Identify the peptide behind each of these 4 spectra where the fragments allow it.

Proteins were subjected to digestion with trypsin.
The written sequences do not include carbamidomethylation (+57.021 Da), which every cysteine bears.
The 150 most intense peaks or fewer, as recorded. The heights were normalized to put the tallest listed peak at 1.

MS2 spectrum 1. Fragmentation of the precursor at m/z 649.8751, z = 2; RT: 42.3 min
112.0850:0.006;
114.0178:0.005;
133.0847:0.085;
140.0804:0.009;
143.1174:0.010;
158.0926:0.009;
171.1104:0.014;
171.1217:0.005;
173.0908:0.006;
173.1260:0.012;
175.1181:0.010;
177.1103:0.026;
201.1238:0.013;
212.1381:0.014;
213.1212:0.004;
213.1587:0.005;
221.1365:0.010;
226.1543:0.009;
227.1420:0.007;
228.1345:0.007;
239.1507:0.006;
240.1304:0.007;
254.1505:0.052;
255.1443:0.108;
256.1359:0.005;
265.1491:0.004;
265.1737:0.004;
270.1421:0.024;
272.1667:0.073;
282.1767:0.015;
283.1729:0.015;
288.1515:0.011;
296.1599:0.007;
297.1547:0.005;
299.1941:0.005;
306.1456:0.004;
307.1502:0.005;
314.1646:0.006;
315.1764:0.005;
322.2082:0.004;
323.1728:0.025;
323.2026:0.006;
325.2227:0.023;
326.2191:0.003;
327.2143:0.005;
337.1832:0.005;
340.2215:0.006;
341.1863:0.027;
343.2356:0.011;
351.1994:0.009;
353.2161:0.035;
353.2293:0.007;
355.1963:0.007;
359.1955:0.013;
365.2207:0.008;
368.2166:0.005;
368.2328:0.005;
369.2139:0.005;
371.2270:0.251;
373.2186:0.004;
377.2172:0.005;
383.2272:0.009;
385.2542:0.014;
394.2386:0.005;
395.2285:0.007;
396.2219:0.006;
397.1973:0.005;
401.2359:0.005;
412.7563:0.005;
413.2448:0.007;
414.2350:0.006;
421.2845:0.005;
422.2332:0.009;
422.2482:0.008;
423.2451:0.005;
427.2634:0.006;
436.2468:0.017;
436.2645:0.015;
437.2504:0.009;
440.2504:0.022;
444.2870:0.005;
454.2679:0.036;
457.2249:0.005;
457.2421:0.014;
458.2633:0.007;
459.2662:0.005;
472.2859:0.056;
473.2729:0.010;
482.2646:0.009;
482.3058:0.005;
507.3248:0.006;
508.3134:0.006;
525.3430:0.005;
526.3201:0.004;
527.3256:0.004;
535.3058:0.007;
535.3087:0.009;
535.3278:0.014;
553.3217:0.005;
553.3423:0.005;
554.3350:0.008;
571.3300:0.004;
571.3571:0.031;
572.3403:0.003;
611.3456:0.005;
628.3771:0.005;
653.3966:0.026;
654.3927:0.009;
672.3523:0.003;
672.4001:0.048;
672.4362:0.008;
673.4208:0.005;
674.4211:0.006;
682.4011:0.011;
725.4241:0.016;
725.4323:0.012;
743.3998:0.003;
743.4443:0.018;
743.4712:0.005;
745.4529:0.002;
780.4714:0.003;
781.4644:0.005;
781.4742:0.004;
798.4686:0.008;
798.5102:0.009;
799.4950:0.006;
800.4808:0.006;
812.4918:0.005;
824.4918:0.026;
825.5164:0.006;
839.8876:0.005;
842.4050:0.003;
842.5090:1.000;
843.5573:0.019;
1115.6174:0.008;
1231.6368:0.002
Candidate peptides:
1) INQTLDTKLPR (confidence 70%)
2) another sequence or form (confidence 30%)
Annotation: y1 175.1181, y2 272.1667, y3 385.2542, y6(2+) 365.2207, y7 842.5090, y8(2+) 472.2859, b2 228.1345, b4 457.2421, y1-17 158.0926, y2-17 255.1443, y3-17 368.2328, y5-17(2+) 299.1941, y7-18 824.4918, y7-18(2+) 412.7563, y7-17(2+) 413.2448, int(TKL-18) 325.2227, int(TKL) 343.2356, int(LDTK) 458.2633

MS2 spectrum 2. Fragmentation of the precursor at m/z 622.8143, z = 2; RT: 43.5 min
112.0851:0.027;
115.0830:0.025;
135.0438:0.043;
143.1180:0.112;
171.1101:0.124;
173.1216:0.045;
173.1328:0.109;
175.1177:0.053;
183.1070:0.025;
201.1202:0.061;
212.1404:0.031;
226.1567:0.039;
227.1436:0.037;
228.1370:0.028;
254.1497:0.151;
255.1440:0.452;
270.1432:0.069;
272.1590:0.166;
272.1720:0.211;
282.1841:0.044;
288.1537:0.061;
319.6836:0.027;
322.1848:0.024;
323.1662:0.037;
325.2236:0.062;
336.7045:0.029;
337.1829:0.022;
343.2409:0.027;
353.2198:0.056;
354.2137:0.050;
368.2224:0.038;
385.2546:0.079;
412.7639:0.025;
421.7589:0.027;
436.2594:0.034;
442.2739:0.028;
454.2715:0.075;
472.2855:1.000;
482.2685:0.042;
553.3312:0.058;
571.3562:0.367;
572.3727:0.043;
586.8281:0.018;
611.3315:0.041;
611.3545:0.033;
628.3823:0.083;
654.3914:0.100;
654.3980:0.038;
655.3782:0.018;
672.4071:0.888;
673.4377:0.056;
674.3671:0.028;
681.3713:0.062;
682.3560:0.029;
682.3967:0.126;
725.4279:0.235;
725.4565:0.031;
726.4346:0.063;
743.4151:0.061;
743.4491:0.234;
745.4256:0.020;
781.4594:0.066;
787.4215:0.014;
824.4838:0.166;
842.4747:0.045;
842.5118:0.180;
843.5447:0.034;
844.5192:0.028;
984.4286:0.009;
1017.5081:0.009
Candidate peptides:
1) (pyro)-QM(ox)ADKTVSLPR (confidence 99%)
Annotation: y1 175.1177, y2 272.1720, y3 385.2546, y4 472.2855, y5 571.3562, y6 672.4071, y6(2+) 336.7045, y2-17 255.1440, y3-17 368.2224, y4-18 454.2715, y6-18 654.3914, y6-17 655.3782, int(TVS-18) 270.1432, int(TVS) 288.1537, immonium R-17 112.0851

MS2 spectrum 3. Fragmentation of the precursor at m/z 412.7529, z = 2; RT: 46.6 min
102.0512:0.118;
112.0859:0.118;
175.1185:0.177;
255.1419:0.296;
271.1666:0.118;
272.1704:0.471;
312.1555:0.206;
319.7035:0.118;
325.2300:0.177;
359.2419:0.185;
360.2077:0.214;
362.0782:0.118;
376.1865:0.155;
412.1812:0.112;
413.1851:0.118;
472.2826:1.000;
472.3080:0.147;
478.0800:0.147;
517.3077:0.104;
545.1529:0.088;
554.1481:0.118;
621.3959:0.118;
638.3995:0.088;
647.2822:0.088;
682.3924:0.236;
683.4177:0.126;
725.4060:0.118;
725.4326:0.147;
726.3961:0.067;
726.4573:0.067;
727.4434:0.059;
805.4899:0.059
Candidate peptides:
1) VDPIKPR (confidence 60%)
2) another sequence or form (confidence 40%)
Annotation: y1 175.1185, y2 272.1704, y6 725.4326, b3 312.1555, y2-17 255.1419, immonium R-17 112.0859

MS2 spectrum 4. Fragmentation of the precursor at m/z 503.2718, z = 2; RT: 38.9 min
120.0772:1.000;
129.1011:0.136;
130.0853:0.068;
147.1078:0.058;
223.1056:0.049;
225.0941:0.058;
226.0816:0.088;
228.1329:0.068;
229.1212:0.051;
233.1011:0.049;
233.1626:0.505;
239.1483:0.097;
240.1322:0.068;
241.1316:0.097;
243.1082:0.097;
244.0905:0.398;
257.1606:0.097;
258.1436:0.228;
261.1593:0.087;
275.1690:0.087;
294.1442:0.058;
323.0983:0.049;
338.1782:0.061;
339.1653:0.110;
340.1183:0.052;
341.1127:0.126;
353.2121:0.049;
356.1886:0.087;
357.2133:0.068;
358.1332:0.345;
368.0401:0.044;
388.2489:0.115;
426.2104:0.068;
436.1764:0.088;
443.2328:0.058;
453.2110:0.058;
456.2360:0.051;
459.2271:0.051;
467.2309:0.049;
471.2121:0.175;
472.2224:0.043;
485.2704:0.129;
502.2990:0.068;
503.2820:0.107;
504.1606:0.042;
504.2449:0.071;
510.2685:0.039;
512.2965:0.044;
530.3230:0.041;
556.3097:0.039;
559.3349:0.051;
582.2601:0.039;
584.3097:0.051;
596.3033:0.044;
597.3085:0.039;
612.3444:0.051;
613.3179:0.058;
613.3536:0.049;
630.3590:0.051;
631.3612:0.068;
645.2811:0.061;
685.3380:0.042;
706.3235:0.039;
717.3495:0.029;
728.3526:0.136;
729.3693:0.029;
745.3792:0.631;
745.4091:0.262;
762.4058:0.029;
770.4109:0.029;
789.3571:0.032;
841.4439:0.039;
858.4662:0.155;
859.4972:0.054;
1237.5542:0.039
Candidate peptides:
1) FLDQNLQK (confidence 90%)
Annotation: y2 275.1690, y3 388.2489, y5 630.3590, y6 745.3792, y7 858.4662, b2 261.1593, y1-18 129.1011, y1-17 130.0853, y2-18 257.1606, y2-17 258.1436, y4-17 485.2704, y5-17 613.3179, y6-17 728.3526, y7-17 841.4439, a2 233.1626, int(QNL) 356.1886, int(DQN) 358.1332